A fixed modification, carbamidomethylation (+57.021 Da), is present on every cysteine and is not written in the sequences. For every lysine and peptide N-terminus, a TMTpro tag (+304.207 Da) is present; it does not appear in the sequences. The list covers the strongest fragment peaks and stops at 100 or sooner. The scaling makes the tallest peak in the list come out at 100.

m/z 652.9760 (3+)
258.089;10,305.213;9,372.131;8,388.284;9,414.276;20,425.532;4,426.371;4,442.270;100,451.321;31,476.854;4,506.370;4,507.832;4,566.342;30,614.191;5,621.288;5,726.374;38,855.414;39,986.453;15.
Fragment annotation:
y1 +K 451.32
y2 +D 566.34
y3 +C 726.37
y4 +E 855.41
y5 +M 986.45
b1 +H 442.27
a1 414.28
int(PC) 258.09
int(PCN) 372.13
intact tag 305.21
Top candidate: HPCNASMECDK
Estimated confidence: 99%
PTMs: only the fixed ones | Monoisotopic mass: 1955.9149 Da | Bond coverage: 6 of 10 | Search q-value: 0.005 | Protein match: Zinc finger protein 330 (ZNF330, Q9Y3S2) | Taxon: Homo sapiens | Observed mass: 1955.906 Da | Residues the ladder does not order: P2-S6

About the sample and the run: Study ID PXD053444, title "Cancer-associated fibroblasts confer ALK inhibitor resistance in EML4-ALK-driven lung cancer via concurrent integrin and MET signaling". The biological source of the sample is Homo sapiens. Urea lysis, reduction/alkylation, Lys-C digestion, TMTpro 16-plex labelling, pooling, high-pH reversed-phase fractionation into 24 concatenated fractions; nanoLC C18 120-min gradient, Q Exactive HF-X, top-20 DDA. Sample details: run type: fraction series; extract: whole proteome (no phospho-enrichment); tmt channels: vehicle (DMSO) or ALK inhibitor (AL1), monoculture or coculture with fibroblasts, 4 replicates each; fraction: 10.